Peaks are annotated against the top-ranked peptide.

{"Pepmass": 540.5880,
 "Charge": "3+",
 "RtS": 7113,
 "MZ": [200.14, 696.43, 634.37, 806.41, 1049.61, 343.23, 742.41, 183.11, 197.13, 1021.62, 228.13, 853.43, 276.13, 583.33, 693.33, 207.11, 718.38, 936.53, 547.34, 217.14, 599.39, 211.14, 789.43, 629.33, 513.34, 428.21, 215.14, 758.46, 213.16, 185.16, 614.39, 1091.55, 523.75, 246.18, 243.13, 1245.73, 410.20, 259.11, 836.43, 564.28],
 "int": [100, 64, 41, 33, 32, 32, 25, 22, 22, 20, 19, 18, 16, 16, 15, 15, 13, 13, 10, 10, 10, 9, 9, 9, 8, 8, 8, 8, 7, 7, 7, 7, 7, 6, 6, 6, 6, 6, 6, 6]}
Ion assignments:
547.34	y4
634.37	y5
1091.55	y9
693.33	y11 2+
207.11	a2
Top hit: FSFM[Oxidation]DDNISFRPK (prob. 90%)
Modifications: oxidation on M4; Formula: C73H106N18O22S; Mass error: -1.7 ppm; Explained intensity: 13%; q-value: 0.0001; Source protein: Bacteriochlorophyllide d C-12(1)-methyltransferase (bchR, Q8KCU0); Observed mass: 1618.742 Da; Residues whose order the peaks leave open: F1-S2, F3-M4, D5-I8, F10-K13

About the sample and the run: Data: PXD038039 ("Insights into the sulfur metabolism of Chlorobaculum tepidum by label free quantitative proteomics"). The origin of the sample is Chlorobaculum tepidum TLS. Experimental condition: material: whole cell lysate; time: 20 hours post incubation. The enzyme used for digestion was trypsin. How were the ions fragmented? By HCD.